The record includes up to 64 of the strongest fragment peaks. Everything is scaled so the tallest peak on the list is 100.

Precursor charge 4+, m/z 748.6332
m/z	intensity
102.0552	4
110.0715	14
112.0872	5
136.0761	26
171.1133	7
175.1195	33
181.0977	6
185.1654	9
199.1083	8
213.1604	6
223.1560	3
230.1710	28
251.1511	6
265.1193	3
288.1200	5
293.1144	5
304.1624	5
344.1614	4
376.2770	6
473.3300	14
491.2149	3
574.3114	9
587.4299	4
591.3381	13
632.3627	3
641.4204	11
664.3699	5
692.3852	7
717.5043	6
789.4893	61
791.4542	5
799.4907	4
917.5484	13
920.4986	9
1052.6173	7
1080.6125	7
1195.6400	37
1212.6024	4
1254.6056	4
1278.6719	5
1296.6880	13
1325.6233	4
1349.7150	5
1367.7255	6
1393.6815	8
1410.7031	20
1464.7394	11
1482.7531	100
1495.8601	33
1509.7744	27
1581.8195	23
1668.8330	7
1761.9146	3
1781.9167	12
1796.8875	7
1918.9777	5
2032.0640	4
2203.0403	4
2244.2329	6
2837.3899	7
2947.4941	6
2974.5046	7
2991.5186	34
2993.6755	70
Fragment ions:
- 175.1195: y1 +R
- 591.3381: y4 +PYR
- 692.3852: y5 +T
- 791.4542: y6 +V
- 920.4986: y7 +E
- 1212.6024: y9 +YE
- 1410.7031: y11 +PT
- 1509.7744: y12 +V
- 1796.8875: y15 +TAD
- 2203.0403: y18 +QYD
- 587.4299: b1 +(tmt)-K(tmt)
- 789.4893: b3 +SD
- 917.5484: b4 +Q
- 1080.6125: b5 +Y
- 1195.6400: b6 +D
- 1296.6880: b7 +T
- 1367.7255: b8 +A
- 1482.7531: b9 +D
- 1581.8195: b10 +V
- 574.3114: y4-NH3
- 1393.6815: y11-NH3
- 1278.6719: b7-H2O
- 1349.7150: b8-H2O
- 1464.7394: b9-H2O
- 1761.9146: b12-H2O
- 1052.6173: a5
- 2991.5186: precursor
- 171.1133: internal-PT-CO
- 181.0977: internal-PT-H2O
- 199.1083: internal-PT
- 265.1193: internal-TY
- 288.1200: internal-DTA
- 293.1144: internal-YE
- 491.2149: internal-PTYE
- 102.0552: imm(E)
- 112.0872: imm(R-NH3)
- 136.0761: imm(Y)
- 230.1710: cleaved tag
Candidate: (tmt)-K(tmt)SDQYDTADVPTYEEVTPYRR
ID confidence: secure
Not ruled out: none
PTMs: a TMT 6/10/11-plex tag on the N-terminus and a TMT 6/10/11-plex tag on K1
Molecular formula: C126[13C]8H205N31[15N]2O44
Error: +0.3 ppm
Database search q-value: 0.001
Protein's organism: Homo sapiens
Observed mass: 2990.504 Da

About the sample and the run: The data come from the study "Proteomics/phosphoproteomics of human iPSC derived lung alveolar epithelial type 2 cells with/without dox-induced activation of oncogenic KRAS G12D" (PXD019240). This sample is of Homo sapiens origin. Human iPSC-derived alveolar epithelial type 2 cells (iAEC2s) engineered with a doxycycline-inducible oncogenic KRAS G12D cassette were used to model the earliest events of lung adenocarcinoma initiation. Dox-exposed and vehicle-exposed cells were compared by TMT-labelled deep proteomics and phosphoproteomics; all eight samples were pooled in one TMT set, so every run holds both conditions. The sample: strain: iPSC line with NKX2-1 GFP and SFTPC tdTomato reporters; material: iPSC-derived alveolar epithelial type 2 cells; genotype: doxycycline-inducible KRAS G12D in AAVS1; extract: whole proteome; tmt mix: doxycycline vs vehicle. Proteins were cut into peptides with trypsin. Instrument: Q Exactive HF-X. Multiply charged fragments may be listed at their singly charged m/z, since the data were charge-deconvoluted.